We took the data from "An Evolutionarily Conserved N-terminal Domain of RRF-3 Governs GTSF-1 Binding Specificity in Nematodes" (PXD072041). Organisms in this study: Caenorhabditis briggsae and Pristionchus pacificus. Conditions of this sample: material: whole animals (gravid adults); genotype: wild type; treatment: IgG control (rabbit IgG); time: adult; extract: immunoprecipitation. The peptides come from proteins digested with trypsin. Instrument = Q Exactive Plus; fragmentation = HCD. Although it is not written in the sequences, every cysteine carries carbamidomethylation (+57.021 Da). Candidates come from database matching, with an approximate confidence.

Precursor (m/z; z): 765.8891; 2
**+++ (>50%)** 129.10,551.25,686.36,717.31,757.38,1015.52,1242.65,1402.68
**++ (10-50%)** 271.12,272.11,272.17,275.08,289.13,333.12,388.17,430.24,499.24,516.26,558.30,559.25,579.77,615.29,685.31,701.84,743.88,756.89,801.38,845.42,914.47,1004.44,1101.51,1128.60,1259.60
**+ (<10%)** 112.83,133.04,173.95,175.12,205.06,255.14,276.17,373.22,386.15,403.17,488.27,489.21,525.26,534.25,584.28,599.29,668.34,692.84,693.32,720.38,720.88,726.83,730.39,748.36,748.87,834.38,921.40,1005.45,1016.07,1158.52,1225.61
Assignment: KCNLTLDQQGTPR (confidence 99%)
Modifications: only the fixed ones
Elemental formula: C62H107N21O22S
Intensity explained: 64%
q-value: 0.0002
Source protein: Unc-54 (WBGene00117763, A0A2A6B7G8)
Precursor neutral mass: 1529.764 Da
Residues the ladder does not order: none
Annotation: 133.04 is C(cam) immonium, 175.12 is y1, 255.14 is y2-NH3, 271.12 is b2-H2O, 272.11 is b2-NH3, 272.17 is y2, 275.08 is int(CN), 289.13 is b2, 373.22 is y3, 386.15 is b3-NH3, 388.17 is int(CNL), 403.17 is b3, 430.24 is y4, 488.27 is a4, 489.21 is int(CNLT), 499.24 is b4-NH3, 516.26 is b4, 558.30 is y5, 599.29 is b5-H2O, 686.36 is y6, 692.84 is y12-H2O 2+, 693.32 is y12-NH3 2+, 701.84 is y12 2+, 730.39 is b6, 756.89 is prec-H2O 2+, 757.38 is prec-NH3 2+, 801.38 is y7, 845.42 is b7, 914.47 is y8, 1015.52 is y9, 1128.60 is y10, 1225.61 is y11-NH3, 1242.65 is y11, 1259.60 is b11, 1402.68 is y12